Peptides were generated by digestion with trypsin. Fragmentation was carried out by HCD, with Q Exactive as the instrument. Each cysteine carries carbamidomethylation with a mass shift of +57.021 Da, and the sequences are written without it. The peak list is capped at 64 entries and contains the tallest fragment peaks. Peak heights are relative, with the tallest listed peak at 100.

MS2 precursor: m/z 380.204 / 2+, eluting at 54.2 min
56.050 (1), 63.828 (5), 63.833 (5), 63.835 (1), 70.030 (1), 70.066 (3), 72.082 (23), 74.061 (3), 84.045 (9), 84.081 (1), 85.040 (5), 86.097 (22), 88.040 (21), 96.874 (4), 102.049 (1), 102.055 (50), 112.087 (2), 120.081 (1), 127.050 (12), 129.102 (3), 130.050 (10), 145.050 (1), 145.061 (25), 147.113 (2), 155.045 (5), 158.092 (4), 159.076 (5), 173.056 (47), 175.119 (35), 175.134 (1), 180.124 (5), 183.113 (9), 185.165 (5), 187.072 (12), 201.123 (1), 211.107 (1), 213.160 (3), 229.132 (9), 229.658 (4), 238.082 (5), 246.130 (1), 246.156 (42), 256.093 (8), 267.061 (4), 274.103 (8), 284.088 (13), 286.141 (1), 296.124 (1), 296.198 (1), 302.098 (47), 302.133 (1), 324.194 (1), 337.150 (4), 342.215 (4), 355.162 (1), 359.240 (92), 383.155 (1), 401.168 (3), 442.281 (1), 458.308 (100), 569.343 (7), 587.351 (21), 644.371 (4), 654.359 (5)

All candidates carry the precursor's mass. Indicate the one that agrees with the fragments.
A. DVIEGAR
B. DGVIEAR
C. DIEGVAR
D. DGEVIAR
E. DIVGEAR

D, DGEVIAR. Looking at matched b and y ions, we get 3 for A, 5 for B, 3 for C, 10 for D and 3 for E.

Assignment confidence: 99%
Fragment matches: V immonium = 72.082, E-H2O immonium = 84.045, L/I immonium = 86.097, a1 = 88.040, E immonium = 102.055, R-NH3 immonium = 112.087, a2 = 145.061, b2-H2O = 155.045, y1-NH3 = 158.092, internal-GE-CO = 159.076, b2 = 173.056, y1 = 175.119, internal-VI-CO = 185.165, internal-GE = 187.072, internal-VI = 213.160, y2-NH3 = 229.132, y4++ = 229.658, y2 = 246.156, a3 = 274.103, b3-H2O = 284.088, internal-GEV = 286.141, b3 = 302.098, y3-NH3 = 342.215, y3 = 359.240, b4-H2O = 383.155, b4 = 401.168, y4 = 458.308, y5-H2O = 569.343, y5 = 587.351, y6 = 644.371